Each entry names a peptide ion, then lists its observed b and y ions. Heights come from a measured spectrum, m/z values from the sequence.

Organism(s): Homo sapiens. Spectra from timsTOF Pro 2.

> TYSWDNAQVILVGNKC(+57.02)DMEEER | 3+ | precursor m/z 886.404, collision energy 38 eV
* 265.118 -> 16 [b2],
* 796.874 -> 39 [y13^2],
* 808.314 -> 28 [y6],
* 1002.977 -> 33 [y17^2],
* 1060.491 -> 33 [y18^2],
* 1153.531 -> 65 [y19^2],
* 1197.047 -> 100 [y20^2]

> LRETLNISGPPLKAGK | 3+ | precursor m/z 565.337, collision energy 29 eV
* 307.205 -> 37 [y6^2],
* 355.732 -> 58 [y7^2],
* 364.208 -> 35 [b6^2],
* 384.242 -> 45 [y8^2],
* 399.235 -> 41 [b3],
* 403.266 -> 27 [y4],
* 427.758 -> 37 [y9^2],
* 484.300 -> 32 [y10^2],
* 492.777 -> 18 [b9^2],
* 500.283 -> 28 [b4],
* 516.350 -> 17 [y5],
* 541.304 -> 73 [b10^2],
* 613.367 -> 73 [b5],
* 613.403 -> 23 [y6],
* 710.456 -> 66 [y7],
* 712.909 -> 10 [y14^2],
* 727.410 -> 100 [b6],
* 767.477 -> 56 [y8],
* 774.449 -> 16 [b15^2],
* 840.494 -> 8 [b7],
* 854.509 -> 17 [y9],
* 927.526 -> 19 [b8],
* 967.594 -> 26 [y10],
* 984.547 -> 38 [b9]

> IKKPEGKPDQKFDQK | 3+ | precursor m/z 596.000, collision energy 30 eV
* 275.171 -> 37 [y2],
* 370.281 -> 24 [b3],
* 390.198 -> 25 [y3],
* 391.250 -> 31 [b7^2],
* 397.214 -> 20 [y6^2],
* 497.290 -> 32 [b9^2],
* 503.254 -> 64 [y8^2],
* 537.267 -> 76 [y4],
* 595.812 -> 39 [y10^2],
* 596.377 -> 18 [b5],
* 660.333 -> 40 [y11^2],
* 708.859 -> 95 [y12^2],
* 756.414 -> 36 [b13^2],
* 772.907 -> 77 [y13^2],
* 781.493 -> 8 [b7],
* 793.420 -> 100 [y6],
* 908.447 -> 41 [y7],
* 1005.500 -> 9 [y8],
* 1121.631 -> 20 [b10],
* 1190.616 -> 9 [y10],
* 1319.659 -> 22 [y11],
* 1416.712 -> 9 [y12]

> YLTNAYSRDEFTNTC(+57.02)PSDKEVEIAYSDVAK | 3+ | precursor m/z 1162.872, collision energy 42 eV
* 676.359 -> 53 [y12^2],
* 682.341 -> 11 [y6],
* 733.872 -> 42 [y13^2],
* 753.378 -> 11 [y7],
* 825.915 -> 100 [y15^2],
* 918.896 -> 39 [b15^2],
* 1084.506 -> 27 [b9],
* 1137.533 -> 64 [y20^2],
* 1311.077 -> 24 [b22^2],
* 1403.137 -> 12 [b24^2]

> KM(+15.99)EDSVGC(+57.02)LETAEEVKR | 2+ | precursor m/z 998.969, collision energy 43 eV
* 402.282 -> 57 [y3],
* 405.180 -> 100 [b3],
* 520.207 -> 60 [b4],
* 531.325 -> 14 [y4],
* 660.367 -> 93 [y5],
* 706.308 -> 49 [b6],
* 731.405 -> 32 [y6],
* 832.452 -> 79 [y7],
* 961.495 -> 15 [y8],
* 1036.444 -> 14 [b9],
* 1165.486 -> 28 [b10],
* 1234.610 -> 14 [y10],
* 1291.631 -> 15 [y11],
* 1390.699 -> 72 [y12],
* 1477.732 -> 65 [y13],
* 1592.758 -> 74 [y14]

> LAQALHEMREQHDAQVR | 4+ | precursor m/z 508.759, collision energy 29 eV
* 313.187 -> 54 [b3],
* 363.188 -> 67 [y6^2],
* 402.246 -> 43 [y3],
* 473.283 -> 35 [y4],
* 491.739 -> 27 [y8^2],
* 569.789 -> 34 [y9^2],
* 588.310 -> 30 [y5],
* 590.301 -> 12 [b10^2],
* 635.309 -> 82 [y10^2],
* 699.831 -> 63 [y11^2],
* 725.369 -> 64 [y6],
* 768.360 -> 100 [y12^2],
* 824.902 -> 49 [y13^2],
* 853.427 -> 13 [y7],
* 860.421 -> 74 [y14^2]

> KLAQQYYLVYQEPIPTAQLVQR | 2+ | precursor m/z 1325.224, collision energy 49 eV
* 895.467 -> 73 [b7],
* 912.526 -> 21 [y8],
* 1107.620 -> 83 [b9],
* 1251.706 -> 19 [y11],
* 1379.764 -> 100 [y12]

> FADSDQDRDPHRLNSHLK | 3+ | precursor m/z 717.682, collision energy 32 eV
* 334.140 -> 44 [b3],
* 397.256 -> 33 [y3],
* 536.199 -> 14 [b5],
* 551.317 -> 100 [y9^2],
* 711.415 -> 14 [y6],
* 867.516 -> 29 [y7],
* 877.896 -> 11 [b15^2],
* 946.425 -> 16 [b16^2],
* 966.967 -> 42 [y16^2],
* 1002.967 -> 5 [b17^2],
* 1050.412 -> 14 [b9]

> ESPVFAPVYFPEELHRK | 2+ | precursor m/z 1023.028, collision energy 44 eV
* 413.203 -> 51 [b4],
* 440.273 -> 49 [y3],
* 560.271 -> 70 [b5],
* 728.361 -> 26 [b7],
* 1055.563 -> 100 [y8],
* 1137.562 -> 63 [b10],
* 1218.627 -> 23 [y9],
* 1317.695 -> 49 [y10],
* 1414.748 -> 84 [y11],
* 1492.699 -> 65 [b13]

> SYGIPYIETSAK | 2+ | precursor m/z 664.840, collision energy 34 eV
* 251.103 -> 26 [b2],
* 308.124 -> 100 [b3],
* 406.230 -> 21 [y4],
* 535.272 -> 21 [y5],
* 648.356 -> 19 [y6],
* 908.472 -> 93 [y8],
* 1078.578 -> 54 [y10]

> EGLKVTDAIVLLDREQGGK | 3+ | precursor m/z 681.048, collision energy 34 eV
* 261.156 -> 36 [y3],
* 395.196 -> 20 [y7^2],
* 428.250 -> 100 [b4],
* 508.280 -> 72 [y9^2],
* 527.319 -> 43 [b5],
* 614.356 -> 33 [y11^2],
* 628.366 -> 39 [b6],
* 674.358 -> 20 [y6],
* 757.912 -> 20 [y14^2],
* 789.385 -> 34 [y7],
* 807.446 -> 71 [y15^2],
* 814.430 -> 20 [b8],
* 902.469 -> 33 [y8],
* 927.515 -> 48 [b9],
* 948.015 -> 80 [b18^2],
* 1015.553 -> 41 [y9],
* 1026.583 -> 66 [b10]

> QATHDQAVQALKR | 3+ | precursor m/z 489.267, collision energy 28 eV
* 303.214 -> 70 [y2],
* 341.151 -> 12 [b6^2],
* 416.298 -> 23 [y3],
* 487.335 -> 89 [y4],
* 553.237 -> 43 [b5],
* 583.325 -> 21 [y10^2],
* 615.394 -> 100 [y5],
* 633.849 -> 58 [y11^2],
* 714.462 -> 55 [y6],
* 752.332 -> 48 [b7],
* 785.499 -> 71 [y7],
* 851.401 -> 32 [b8],
* 913.558 -> 22 [y8],
* 1028.585 -> 34 [y9]